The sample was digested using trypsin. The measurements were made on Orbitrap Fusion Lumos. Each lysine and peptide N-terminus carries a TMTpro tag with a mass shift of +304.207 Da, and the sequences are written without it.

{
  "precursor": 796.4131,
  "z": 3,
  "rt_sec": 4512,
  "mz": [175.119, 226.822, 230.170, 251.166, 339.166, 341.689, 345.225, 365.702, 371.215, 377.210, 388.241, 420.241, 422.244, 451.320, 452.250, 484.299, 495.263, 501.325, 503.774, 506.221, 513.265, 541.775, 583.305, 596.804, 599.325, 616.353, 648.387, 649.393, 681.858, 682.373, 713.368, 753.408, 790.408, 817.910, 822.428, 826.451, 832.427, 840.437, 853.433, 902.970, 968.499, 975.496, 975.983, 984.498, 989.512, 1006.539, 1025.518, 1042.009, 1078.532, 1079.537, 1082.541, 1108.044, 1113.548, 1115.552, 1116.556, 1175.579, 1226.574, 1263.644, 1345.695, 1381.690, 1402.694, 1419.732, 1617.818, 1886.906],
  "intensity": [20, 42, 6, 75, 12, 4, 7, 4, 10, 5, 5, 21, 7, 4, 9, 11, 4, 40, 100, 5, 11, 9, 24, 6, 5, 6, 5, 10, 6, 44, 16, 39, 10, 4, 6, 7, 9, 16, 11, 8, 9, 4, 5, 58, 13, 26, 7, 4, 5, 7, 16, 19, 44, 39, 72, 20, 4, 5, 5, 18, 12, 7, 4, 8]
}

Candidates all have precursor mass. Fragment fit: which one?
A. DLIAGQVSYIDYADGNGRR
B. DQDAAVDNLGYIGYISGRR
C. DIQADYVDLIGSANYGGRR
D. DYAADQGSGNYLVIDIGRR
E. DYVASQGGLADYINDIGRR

DYVASQGGLADYINDIGRR, labeled E. b and y ions matched to peaks: 4 for A, 4 for B, 4 for C, 10 for D and 26 for E.

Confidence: confident, 99%
Ion assignments: 175.119 = y1; 251.166 = y4^2; 365.702 = y6^2; 371.215 = y3-NH3; 388.241 = y3; 420.241 = b1; 422.244 = y7^2; 484.299 = y4-NH3; 495.263 = y8-NH3^2; 501.325 = y4; 503.774 = y8^2; 506.221 = internal DYIN; 583.305 = b2; 596.804 = y10^2; 599.325 = y5-NH3; 616.353 = y5; 681.858 = y12^2; 682.373 = b3; 713.368 = y6-NH3; 753.408 = b4; 790.408 = p-H2O^3; 817.910 = y15^2; 822.428 = b5-H2O; 826.451 = y7-NH3; 840.437 = b5; 853.433 = y16^2; 902.970 = y17^2; 968.499 = b6; 975.496 = y18-H2O^2; 975.983 = y18-NH3^2; 984.498 = y18^2; 989.512 = y8-NH3; 1006.539 = y8; 1025.518 = b7; 1082.541 = b8; 1175.579 = y10-NH3; 1345.695 = y12-NH3; 1381.690 = b11; 1402.694 = y13-NH3; 1419.732 = y13; 1886.906 = b15